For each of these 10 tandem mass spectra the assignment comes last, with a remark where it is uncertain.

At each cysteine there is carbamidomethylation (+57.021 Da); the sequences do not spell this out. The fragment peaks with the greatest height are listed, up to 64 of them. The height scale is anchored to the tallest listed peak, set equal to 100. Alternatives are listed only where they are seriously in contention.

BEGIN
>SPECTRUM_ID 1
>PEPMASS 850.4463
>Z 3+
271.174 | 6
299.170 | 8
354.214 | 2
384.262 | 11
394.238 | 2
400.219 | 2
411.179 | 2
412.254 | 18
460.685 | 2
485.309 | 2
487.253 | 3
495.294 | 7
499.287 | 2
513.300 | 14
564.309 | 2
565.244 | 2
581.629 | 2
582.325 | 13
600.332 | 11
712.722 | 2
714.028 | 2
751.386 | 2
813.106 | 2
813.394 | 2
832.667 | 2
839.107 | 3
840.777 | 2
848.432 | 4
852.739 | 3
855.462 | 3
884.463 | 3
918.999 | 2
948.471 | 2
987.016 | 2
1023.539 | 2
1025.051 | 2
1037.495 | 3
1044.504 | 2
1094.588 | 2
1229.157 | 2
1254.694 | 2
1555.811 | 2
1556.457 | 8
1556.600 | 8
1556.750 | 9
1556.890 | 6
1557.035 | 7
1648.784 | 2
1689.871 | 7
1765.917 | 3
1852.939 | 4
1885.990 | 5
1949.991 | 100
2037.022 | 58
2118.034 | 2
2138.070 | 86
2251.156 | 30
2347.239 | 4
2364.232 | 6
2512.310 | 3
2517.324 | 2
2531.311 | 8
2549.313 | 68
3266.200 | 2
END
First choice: GGALLTSPSGPGYHIM[Oxidation]LPFITTFR, probability 0.90
What each peak is: 1254.694 [y10], 1852.939 [y16], 1949.991 [y17 +P], 2037.022 [y18 +S], 2138.070 [y19 +T], 2251.156 [y20 +L], 2364.232 [y21 +L], 299.170 [b4], 412.254 [b5 +L], 513.300 [b6 +T], 600.332 [b7 +S], 1885.990 [y17-CH4SO], 2347.239 [y21-NH3], 394.238 [b5-H2O], 495.294 [b6-H2O], 582.325 [b7-H2O], 271.174 [a4], 384.262 [a5], 485.309 [a6], 2549.313 [precursor]

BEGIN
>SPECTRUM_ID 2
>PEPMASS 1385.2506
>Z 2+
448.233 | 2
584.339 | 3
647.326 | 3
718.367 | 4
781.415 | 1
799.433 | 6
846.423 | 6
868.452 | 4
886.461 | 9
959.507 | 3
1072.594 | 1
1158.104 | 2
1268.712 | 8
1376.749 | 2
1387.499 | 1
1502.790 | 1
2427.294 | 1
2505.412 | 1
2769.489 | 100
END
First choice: IAASLQSQSPEYLLPVLIQAAQLCR, probability 0.90
What each peak is: 448.233 [y3 +LCR], 647.326 [y5 +AQ], 718.367 [y6 +A], 846.423 [y7 +Q], 959.507 [y8 +I], 1072.594 [y9 +L], 1268.712 [y11 +PV], 2427.294 [y21], 584.339 [b6], 799.433 [b8 +SQ], 886.461 [b9 +S], 781.415 [b8-H2O], 868.452 [b9-H2O], 2769.489 [precursor]

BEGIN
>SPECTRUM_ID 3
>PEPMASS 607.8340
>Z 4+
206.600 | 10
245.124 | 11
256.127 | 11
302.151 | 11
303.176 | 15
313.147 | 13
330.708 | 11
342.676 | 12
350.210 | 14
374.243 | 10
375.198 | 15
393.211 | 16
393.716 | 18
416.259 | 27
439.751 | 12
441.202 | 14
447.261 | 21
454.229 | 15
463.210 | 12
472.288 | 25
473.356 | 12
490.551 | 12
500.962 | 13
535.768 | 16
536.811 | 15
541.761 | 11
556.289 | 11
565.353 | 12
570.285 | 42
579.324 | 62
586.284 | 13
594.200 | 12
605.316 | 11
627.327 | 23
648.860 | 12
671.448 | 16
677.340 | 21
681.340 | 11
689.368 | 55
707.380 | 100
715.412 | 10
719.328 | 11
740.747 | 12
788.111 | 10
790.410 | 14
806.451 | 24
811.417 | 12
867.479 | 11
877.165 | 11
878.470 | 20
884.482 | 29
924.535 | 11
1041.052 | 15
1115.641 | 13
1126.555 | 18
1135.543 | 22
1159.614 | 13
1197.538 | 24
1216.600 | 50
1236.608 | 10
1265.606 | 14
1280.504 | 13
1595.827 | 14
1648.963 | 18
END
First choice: GSPASSVSTLSHTAILIVQYLQR, probability 0.90
What each peak is: 303.176 [y2 +QR], 416.259 [y3 +L], 579.324 [y4 +Y], 707.380 [y5 +Q], 806.451 [y6 +V], 313.147 [b4], 586.284 [b7 +SSV], 1265.606 [b14-H2O], 256.127 [int SPA]

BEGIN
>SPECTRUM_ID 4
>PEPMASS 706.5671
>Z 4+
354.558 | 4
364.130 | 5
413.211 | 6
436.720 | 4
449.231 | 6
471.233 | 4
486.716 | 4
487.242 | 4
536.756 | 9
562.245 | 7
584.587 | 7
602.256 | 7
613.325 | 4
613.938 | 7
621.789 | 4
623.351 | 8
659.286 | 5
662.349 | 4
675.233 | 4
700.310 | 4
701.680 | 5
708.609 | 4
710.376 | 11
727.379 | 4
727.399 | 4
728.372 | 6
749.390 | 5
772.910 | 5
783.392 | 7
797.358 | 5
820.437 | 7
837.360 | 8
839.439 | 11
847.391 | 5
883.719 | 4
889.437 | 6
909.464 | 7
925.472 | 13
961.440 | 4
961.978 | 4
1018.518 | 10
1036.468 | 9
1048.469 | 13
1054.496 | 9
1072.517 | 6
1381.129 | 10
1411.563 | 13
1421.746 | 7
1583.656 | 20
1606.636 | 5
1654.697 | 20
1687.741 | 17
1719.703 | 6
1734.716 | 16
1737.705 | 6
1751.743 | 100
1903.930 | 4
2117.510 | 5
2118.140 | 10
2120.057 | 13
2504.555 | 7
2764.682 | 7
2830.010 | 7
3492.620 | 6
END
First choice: ASTLHLSQSM[Oxidation]PANCFNSSM[Oxidation]NSIHEK, probability 0.90
What each peak is: 413.211 [y3 +HEK], 613.325 [y5 +SI], 727.379 [y6 +N], 961.440 [y8 +SM[Oxidation]], 1048.469 [y9 +S], 1583.656 [y13], 1654.697 [y14 +A], 1751.743 [y15 +P], 584.587 [y15^3], 623.351 [b6], 710.376 [b7 +S], 925.472 [b9 +QS], 1072.517 [b10 +M[Oxidation]], 536.756 [b10^2], 1687.741 [y15-CH4SO], 1734.716 [y15-NH3], 820.437 [b8-H2O], 1054.496 [b10-H2O]

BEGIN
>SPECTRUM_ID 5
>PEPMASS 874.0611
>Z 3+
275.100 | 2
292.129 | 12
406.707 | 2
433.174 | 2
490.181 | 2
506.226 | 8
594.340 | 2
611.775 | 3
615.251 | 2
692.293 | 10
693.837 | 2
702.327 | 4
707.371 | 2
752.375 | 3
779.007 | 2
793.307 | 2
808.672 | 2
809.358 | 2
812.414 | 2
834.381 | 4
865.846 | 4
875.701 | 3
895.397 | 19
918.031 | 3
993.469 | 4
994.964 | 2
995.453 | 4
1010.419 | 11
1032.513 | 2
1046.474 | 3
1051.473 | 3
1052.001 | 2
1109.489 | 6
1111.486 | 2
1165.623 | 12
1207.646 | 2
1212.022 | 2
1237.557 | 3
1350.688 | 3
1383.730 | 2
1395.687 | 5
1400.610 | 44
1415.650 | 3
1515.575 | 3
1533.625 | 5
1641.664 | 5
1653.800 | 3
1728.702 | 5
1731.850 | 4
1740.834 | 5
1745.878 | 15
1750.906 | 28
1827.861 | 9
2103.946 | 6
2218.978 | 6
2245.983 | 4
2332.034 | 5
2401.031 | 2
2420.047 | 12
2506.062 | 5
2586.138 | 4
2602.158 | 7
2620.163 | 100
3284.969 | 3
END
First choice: LSSSGSNCSSSSEGEPAALHAGICVR, probability 0.90
What each peak is: 812.414 [y7], 406.707 [y7^2], 1350.688 [y13], 1653.800 [y16 +SSE], 1740.834 [y17 +S], 1827.861 [y18 +S], 1051.473 [y20^2 +NC], 2245.983 [y22 +GS], 2420.047 [y24 +SS], 793.307 [b8], 2620.163 [precursor]

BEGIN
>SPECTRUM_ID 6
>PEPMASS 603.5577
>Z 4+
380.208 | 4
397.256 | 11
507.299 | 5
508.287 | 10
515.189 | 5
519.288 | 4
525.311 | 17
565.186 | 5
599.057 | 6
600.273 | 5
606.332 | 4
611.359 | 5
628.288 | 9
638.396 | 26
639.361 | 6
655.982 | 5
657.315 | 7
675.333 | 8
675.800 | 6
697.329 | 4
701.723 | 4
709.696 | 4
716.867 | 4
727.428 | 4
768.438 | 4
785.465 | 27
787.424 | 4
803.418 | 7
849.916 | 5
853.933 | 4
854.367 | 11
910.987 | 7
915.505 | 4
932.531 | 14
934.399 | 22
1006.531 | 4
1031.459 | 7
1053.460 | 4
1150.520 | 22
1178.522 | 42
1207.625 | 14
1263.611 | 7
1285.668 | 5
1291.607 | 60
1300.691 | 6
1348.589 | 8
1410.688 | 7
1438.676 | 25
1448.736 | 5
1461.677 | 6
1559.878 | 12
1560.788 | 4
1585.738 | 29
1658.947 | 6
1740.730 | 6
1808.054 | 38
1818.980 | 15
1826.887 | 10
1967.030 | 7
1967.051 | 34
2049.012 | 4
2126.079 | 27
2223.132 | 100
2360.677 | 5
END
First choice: STPCFCVNRPFIFFIQHIK, probability 0.99
What each peak is: 397.256 [y3 +HIK], 525.311 [y4 +Q], 638.396 [y5 +I], 785.465 [y6 +F], 932.531 [y7 +F], 1559.878 [y12], 1658.947 [y13 +V], 1818.980 [y14 +C], 2126.079 [y16 +CF], 2223.132 [y17 +P], 507.299 [y4-H2O], 508.287 [y4-NH3], 768.438 [y6-NH3], 915.505 [y7-NH3], 1348.589 [b11-H2O], 1461.677 [b12-H2O], 599.057 [precursor-H2O^4], 565.186 [int PCFC]

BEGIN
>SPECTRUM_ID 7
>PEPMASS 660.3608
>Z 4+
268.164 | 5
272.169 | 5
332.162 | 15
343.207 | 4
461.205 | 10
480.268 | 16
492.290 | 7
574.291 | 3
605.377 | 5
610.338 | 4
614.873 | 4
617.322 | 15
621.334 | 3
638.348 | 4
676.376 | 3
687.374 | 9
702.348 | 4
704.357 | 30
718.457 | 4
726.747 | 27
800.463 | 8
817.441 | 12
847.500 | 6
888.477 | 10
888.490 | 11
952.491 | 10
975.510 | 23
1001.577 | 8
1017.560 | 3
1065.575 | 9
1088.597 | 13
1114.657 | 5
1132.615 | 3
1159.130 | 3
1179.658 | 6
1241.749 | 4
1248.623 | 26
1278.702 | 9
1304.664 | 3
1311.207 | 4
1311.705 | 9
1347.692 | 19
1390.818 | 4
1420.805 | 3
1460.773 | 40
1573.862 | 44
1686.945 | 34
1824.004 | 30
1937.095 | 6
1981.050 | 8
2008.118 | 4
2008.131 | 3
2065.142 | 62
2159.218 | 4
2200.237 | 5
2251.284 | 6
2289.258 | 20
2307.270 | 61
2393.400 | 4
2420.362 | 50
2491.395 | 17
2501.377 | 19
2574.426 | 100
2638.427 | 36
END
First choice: M[Oxidation]ALEIGALHLILVCLSALSHHAPR, probability 0.99
What each peak is: 272.169 [y2 +PR], 343.207 [y3 +A], 480.268 [y4 +H], 617.322 [y5 +H], 704.357 [y6 +S], 817.441 [y7 +L], 888.477 [y8 +A], 975.510 [y9 +S], 1088.597 [y10 +L], 1248.623 [y11 +C], 1347.692 [y12 +V], 1460.773 [y13 +L], 1573.862 [y14 +I], 1686.945 [y15 +L], 1824.004 [y16 +H], 1937.095 [y17 +L], 2008.131 [y18 +A], 2065.142 [y19 +G], 726.747 [y20^3 +I], 2307.270 [y21 +E], 2420.362 [y22 +L], 2491.395 [y23 +A], 332.162 [b3 +M[Oxidation]AL], 461.205 [b4 +E], 574.291 [b5 +I], 702.348 [b7 +GA], 952.491 [b9 +LH], 1065.575 [b10 +L], 1390.818 [b13 +ILV], 2289.258 [y21-H2O], 268.164 [b3-CH4SO], 638.348 [b7-CH4SO], 888.490 [b9-CH4SO], 1001.577 [b10-CH4SO], 1114.657 [b11-CH4SO], 2638.427 [precursor]

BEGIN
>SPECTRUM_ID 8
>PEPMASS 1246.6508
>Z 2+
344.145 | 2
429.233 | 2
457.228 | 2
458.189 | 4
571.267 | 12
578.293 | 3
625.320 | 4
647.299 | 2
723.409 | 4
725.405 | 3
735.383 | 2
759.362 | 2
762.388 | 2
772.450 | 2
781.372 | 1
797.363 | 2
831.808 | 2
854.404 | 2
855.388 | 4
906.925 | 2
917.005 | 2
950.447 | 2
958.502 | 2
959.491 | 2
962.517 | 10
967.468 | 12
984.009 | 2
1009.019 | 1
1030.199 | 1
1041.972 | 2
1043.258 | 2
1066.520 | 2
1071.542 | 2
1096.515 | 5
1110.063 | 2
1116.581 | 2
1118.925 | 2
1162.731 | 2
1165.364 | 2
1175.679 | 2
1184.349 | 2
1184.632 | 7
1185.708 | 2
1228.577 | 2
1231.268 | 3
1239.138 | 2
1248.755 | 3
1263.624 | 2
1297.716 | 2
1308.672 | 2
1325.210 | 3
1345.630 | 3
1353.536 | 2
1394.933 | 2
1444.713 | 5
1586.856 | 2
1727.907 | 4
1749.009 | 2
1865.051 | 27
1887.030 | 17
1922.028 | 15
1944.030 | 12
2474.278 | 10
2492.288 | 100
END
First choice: LDDLNPEAVEVLLNYAYTAQLK, probability 0.90
What each peak is: 723.409 [y6], 1071.542 [y9 +NYA], 1184.632 [y10 +L], 1297.716 [y11 +L], 1922.028 [y17], 344.145 [b3 +LDD], 457.228 [b4 +L], 571.267 [b5 +N], 797.363 [b7 +PE], 967.468 [b9 +AV], 1096.515 [b10 +E], 1308.672 [b12 +VL], 950.447 [b9-NH3], 429.233 [a4], 2492.288 [precursor], 458.189 [int DDLN], 625.320 [int PEAVEV]

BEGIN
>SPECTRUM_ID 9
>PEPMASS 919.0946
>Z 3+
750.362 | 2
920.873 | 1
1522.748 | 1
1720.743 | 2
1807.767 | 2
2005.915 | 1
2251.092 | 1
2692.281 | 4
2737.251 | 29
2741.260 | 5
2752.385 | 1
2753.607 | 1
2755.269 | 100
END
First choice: QTAHFLLHSPGM[Oxidation]SVCWHPEETFK, probability 0.60 or anything else, probability 0.40
What each peak is: 750.362 [y6], 1720.743 [y14], 1807.767 [y15 +S], 1522.748 [b14], 2005.915 [b17 +CWH], 2755.269 [precursor]

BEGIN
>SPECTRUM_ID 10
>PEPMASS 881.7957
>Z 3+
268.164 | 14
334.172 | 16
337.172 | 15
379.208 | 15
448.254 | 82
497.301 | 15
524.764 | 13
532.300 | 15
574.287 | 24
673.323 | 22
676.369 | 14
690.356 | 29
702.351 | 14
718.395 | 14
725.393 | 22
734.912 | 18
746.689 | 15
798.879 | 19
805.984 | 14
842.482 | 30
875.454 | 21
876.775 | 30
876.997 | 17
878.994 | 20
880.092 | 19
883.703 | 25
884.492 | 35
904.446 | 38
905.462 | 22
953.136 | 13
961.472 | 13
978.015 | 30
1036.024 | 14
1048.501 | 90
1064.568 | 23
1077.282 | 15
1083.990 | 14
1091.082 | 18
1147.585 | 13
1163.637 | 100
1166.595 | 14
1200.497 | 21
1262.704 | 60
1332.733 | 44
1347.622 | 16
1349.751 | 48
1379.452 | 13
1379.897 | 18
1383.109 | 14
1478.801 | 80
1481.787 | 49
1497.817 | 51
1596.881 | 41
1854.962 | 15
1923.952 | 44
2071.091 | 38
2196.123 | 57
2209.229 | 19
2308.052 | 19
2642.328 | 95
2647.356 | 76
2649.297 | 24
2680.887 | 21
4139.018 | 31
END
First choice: SLGVHTLIENVVSFVSGDVGNAPGFK, probability 0.90
What each peak is: 448.254 [y4], 690.356 [y7 +GNA], 904.446 [y9 +DV], 961.472 [y10 +G], 1048.501 [y11 +S], 574.287 [y12^2 +V], 1064.568 [b10], 1163.637 [b11 +V], 1262.704 [b12 +V], 1349.751 [b13 +S], 1854.962 [b18], 2196.123 [b22], 334.172 [y3-NH3], 673.323 [y7-NH3], 337.172 [y7-NH3^2], 1478.801 [b14-H2O], 1166.595 [b24-H2O^2]

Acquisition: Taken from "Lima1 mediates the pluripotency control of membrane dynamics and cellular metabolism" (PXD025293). The sample under study is from Mus musculus. Proteolytic enzyme: trypsin. The spectra were recorded on timsTOF Pro. Peaks come from MaxQuant's processed lists, in which most multiply charged fragments are given as 1+.